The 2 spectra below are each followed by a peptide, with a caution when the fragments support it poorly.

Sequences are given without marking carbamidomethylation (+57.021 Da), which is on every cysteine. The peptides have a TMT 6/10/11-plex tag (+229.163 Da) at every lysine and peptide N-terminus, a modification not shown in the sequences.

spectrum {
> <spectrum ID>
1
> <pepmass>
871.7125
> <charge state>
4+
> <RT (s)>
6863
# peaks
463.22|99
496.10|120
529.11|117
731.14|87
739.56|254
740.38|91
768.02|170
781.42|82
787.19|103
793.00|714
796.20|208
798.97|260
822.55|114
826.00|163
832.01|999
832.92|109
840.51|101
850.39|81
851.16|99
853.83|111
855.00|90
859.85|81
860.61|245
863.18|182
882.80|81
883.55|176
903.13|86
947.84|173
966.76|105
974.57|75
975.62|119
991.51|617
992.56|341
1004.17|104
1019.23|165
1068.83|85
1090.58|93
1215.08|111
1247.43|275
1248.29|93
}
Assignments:
mz,ion
832.01,b18^3+
991.51,y7
992.56,y7 13C
1247.43,b18^2+
798.97,b17^3+
739.56,b11^2+
860.61,b13^2+
796.20,b12^2+
947.84,y13^2+
768.02,y10^2+
1019.23,b16^2+
975.62,b15^2+
529.11,b8^2+
1215.08,y17^2+
966.76,b15-H2O^2+
1004.17,y14^2+
787.19,b12-H2O^2+
463.22,y2
1090.58,y8
1068.83,y15^2+
974.57,y7-NH3
Putative IDs:
1) TTSVISHTYEEIETESKVPDNTTSK - 99%
Chemical formula: C142[13C]12H250N33[15N]3O54
Calculated mass: 3482.8237 Da
Precursor mass error: -0.8 ppm
Matched intensity: 64%
Taxon: Homo sapiens

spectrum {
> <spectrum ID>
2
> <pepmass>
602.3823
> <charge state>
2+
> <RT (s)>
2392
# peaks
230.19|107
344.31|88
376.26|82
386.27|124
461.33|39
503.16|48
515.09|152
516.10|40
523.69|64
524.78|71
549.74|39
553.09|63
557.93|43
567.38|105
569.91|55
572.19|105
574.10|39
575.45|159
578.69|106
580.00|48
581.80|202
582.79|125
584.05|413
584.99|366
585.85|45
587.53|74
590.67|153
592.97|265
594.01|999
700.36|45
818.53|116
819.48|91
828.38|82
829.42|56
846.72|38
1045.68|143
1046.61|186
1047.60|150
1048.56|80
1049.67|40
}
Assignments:
mz,ion
575.45,y3
386.27,b1
818.53,y6
376.26,y1
828.38,b6
829.42,b6 13C
700.36,b5
Putative IDs:
1) RGSVAQK - 75%

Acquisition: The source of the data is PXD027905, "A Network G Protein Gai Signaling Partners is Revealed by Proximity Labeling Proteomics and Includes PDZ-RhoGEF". Organism: Homo sapiens. The digestion used trypsin. Instrument: Orbitrap Fusion (fragmentation by CID). Expect fragment mass errors of up to 0.5 m/z.